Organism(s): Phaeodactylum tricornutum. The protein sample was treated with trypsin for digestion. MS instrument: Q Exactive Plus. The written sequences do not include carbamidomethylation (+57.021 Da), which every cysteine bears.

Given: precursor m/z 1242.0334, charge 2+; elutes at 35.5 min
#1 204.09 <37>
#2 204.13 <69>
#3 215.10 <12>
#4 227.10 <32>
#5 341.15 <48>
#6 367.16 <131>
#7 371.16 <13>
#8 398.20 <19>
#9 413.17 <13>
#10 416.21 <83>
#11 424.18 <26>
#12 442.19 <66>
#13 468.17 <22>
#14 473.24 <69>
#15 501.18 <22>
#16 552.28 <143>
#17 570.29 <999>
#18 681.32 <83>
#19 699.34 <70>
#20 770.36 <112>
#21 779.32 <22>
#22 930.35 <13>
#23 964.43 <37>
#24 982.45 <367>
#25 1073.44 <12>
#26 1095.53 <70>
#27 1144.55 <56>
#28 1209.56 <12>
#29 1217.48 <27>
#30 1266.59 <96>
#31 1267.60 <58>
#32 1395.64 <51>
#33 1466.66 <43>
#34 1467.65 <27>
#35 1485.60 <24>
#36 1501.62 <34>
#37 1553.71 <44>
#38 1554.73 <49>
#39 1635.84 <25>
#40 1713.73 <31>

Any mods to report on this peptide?
None.

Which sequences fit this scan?
- VDASGPENCSAEGNLPDAEPGPDGK (very high)

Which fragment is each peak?
204.13 [y2] | 416.21 [y4] | 473.24 [y5] | 570.29 [y6] | 699.34 [y7] | 770.36 [y8] | 982.45 [y10] | 1095.53 [y11] | 1209.56 [y12] | 1266.59 [y13] | 1395.64 [y14] | 1466.66 [y15] | 1553.71 [y16] | 215.10 [b2] | 930.35 [b9] | 1217.48 [b12] | 1501.62 [b15] | 1713.73 [b17] | 398.20 [y4-H2O] | 552.28 [y6-H2O] | 681.32 [y7-H2O] | 964.43 [y10-H2O] | 227.10 [int(PE)] | 341.15 [int(PEN)] | 367.16 [int(PGPD)] | 371.16 [int(SGPE)] | 413.17 [int(PDAE)] | 424.18 [int(PGPDG)] | 501.18 [int(PENC)] | 1554.73 [y16 isotope]